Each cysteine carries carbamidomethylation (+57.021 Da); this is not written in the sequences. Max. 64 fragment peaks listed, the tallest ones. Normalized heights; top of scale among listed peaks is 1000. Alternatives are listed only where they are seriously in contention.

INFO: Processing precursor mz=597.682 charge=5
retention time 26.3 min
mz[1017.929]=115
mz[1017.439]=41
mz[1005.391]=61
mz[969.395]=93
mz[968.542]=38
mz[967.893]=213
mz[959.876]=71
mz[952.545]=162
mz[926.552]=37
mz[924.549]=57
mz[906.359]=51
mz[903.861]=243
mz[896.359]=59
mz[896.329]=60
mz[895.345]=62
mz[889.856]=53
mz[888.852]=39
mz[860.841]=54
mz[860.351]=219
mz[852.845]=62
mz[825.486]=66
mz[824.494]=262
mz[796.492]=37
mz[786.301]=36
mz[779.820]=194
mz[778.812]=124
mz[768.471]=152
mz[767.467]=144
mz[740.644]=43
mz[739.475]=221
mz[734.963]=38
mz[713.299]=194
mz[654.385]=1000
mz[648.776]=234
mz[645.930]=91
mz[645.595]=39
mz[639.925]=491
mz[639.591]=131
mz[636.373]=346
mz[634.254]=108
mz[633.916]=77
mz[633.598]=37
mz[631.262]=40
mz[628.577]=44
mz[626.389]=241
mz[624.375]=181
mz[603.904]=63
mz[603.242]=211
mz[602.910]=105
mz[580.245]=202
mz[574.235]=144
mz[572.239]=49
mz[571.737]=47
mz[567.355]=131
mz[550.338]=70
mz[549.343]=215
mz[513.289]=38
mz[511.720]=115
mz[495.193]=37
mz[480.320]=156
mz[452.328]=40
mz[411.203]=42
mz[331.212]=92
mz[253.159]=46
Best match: IRPISSIGQVQSYMEHYCNSSTDRR [0.90]
PTMs: only the fixed ones
Bond coverage: 7 of 24
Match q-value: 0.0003
Peak assignments: y2 = 331.212, a4 = 452.328, b4 = 480.320, b5-H2O = 549.343, b5 = 567.355, a6 = 626.389, b6-H2O = 636.373, b6 = 654.385, a7 = 739.475, b7 = 767.467, a8 = 796.492, b8 = 824.494, a9 = 924.549, b9 = 952.545

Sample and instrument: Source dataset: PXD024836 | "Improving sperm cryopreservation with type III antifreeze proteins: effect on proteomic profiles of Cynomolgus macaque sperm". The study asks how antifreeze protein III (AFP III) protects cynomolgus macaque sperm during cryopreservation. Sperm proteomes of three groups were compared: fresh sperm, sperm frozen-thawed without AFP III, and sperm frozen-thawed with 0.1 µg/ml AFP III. Experimental condition: organism: Macaca fascicularis; material: sperm. Peptides were produced with trypsin as the protease. Acquisition was done on timsTOF Pro.